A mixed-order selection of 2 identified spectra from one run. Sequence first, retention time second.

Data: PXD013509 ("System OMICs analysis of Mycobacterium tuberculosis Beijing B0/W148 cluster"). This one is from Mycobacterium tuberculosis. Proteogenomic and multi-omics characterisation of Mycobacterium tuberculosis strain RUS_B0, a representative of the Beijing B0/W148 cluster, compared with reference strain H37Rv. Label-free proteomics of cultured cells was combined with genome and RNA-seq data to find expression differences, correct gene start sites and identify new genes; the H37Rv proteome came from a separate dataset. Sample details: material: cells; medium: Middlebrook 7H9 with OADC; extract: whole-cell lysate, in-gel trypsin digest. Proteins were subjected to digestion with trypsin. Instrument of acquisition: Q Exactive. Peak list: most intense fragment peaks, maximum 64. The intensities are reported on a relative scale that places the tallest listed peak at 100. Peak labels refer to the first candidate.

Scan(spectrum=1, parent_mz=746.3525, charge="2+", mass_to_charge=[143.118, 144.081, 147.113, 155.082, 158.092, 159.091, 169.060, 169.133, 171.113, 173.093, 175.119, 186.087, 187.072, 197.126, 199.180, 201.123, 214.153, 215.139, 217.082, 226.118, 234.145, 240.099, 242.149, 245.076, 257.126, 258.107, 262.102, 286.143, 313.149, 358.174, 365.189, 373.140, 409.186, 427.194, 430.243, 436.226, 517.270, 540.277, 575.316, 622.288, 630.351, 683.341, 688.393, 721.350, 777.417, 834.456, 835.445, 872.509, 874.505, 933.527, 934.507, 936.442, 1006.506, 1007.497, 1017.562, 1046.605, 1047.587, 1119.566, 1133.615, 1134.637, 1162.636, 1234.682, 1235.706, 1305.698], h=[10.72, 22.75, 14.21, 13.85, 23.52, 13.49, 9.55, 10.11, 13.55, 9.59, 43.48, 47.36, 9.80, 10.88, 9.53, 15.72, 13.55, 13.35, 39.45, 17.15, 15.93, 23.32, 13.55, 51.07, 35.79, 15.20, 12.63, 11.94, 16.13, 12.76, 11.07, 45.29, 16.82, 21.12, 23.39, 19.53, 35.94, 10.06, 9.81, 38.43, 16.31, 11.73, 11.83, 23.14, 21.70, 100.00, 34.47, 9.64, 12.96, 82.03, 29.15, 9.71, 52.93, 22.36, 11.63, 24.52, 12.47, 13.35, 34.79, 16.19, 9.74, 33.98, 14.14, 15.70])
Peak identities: 147.113 y1 +K, 234.145 y2 +S, 365.189 y3 +M, 436.226 y4 +A, 622.288 y6 +GE, 721.350 y7 +V, 1006.506 y10 +GDL, 1119.566 y11 +I, 245.076 b2 +DE, 373.140 b3 +Q, 217.082 a2, 240.099 int(GEA-H2O), 258.107 int(GEA), 286.143 int(IGD)
Putative peptide: DEQIGDLVGEAMSK [near certain, 99%]
Probably co-isolated: NAATSIVGFISPTGR (2+), giving 175.119 y1, 186.087 b2, 257.126 b3, 358.174 b4, 430.243 y4, 517.270 y5, 1046.605 y10, 1234.682 y12
Eluted at 63.8 min

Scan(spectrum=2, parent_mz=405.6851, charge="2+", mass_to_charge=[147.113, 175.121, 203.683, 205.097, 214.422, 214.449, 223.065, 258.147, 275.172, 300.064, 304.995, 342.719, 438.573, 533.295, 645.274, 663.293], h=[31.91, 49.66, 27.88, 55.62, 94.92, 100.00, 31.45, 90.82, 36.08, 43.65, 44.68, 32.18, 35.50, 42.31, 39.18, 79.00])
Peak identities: 147.113 y1 +K, 275.172 y2 +Q, 663.293 y6, 205.097 b2 +FG, 258.147 y2-NH3, 645.274 y6-H2O
Putative peptide: FGTDDQK [near certain, 99%]
Eluted at 12.9 min